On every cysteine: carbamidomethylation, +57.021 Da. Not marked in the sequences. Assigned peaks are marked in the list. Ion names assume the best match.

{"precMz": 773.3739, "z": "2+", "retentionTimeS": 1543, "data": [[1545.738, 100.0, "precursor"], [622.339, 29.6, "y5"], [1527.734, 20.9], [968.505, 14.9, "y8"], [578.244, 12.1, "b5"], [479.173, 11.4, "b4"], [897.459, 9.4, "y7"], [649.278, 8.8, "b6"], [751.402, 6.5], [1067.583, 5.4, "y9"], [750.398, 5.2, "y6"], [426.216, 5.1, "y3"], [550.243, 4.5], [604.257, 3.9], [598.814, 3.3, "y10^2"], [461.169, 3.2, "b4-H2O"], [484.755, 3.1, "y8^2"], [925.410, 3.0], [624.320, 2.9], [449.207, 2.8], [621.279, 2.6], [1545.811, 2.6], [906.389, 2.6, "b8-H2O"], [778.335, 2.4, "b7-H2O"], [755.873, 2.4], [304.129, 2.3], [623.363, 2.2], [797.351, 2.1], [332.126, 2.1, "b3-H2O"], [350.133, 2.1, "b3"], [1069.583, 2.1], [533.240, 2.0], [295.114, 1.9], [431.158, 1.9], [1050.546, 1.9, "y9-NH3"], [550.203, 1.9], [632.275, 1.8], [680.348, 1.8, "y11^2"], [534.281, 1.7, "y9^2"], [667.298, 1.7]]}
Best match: EGYEVAFQPVNHR
Match probability: 99%
Modifications: none
Calculated mass: 1544.7372 Da
Mass error: -2.5 ppm
Bond coverage: 8 of 12
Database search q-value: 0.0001
Species: Caulobacter vibrioides

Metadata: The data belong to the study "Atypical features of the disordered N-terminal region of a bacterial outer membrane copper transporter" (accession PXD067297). The sample was taken from Caulobacter vibrioides NA1000. Sample details: strain: NA1000; medium: PYE. Enzymatic digestion was performed using trypsin. The instrument was timsTOF Pro.